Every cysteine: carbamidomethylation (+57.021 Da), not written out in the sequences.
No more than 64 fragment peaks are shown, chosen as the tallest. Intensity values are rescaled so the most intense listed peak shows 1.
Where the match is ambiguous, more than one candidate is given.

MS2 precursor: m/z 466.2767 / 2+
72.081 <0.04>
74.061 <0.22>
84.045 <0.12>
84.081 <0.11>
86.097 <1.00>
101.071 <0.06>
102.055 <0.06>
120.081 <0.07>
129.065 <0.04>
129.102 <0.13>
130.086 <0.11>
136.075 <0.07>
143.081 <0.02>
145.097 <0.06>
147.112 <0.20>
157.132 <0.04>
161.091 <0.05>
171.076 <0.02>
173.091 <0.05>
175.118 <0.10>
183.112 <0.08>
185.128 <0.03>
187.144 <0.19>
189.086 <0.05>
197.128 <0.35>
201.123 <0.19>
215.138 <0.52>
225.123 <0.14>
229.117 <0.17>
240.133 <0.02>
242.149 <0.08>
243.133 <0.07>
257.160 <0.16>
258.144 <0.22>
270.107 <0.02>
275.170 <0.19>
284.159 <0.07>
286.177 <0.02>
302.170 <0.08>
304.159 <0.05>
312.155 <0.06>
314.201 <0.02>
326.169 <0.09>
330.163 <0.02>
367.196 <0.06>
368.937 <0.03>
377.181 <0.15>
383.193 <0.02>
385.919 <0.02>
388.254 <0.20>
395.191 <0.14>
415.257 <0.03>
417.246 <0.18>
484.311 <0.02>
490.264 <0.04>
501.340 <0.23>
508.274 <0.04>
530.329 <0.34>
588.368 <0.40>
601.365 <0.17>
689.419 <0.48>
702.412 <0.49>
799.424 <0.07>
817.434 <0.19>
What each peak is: y1 at 147.112, y2 at 275.170, y3 at 388.254, y4 at 501.340, y5 at 588.368, y6 at 689.419, b2 at 243.133, y1-H2O at 129.102, y1-NH3 at 130.086, y2-H2O at 257.160, y2-NH3 at 258.144, y4-NH3 at 484.311, y5-NH3²⁺ at 286.177, b2-H2O at 225.123, b3-H2O at 326.169, a1 at 102.055, a2 at 215.138, internal-TS-CO at 161.091, internal-TS-H2O at 171.076, internal-SL-H2O at 183.112, internal-TS at 189.086, internal-SL at 201.123, internal-IQ at 242.149, internal-LTS-H2O at 284.159, internal-LTS at 302.170, internal-LTSL at 415.257, imm. T at 74.061, imm. E-H2O at 84.045, imm. K-NH3 at 84.081, imm. L/I at 86.097, imm. Q at 101.071
Rank 1: ELTSLIQK [98%]
Modified residues: none | Molecular formula: C41H74N10O14 | Calculated monoisotopic mass: 930.5386 Da | Share of listed intensity explained: 62% | Cleavages seen: 6 of 7 | Stretches of unproven order: E1-L2

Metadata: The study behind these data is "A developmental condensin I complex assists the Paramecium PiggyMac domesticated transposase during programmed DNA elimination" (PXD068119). Taxonomy: Paramecium tetraurelia. Proximity-labelled proteins separated in gel; plugs destained, reduced (DTT), alkylated (IAA), trypsin digested, ZipTip desalted; nano-LC C18 98-min gradient on Q Exactive Plus, positive mode, Top20 HCD DDA. The peptides result from digestion with trypsin.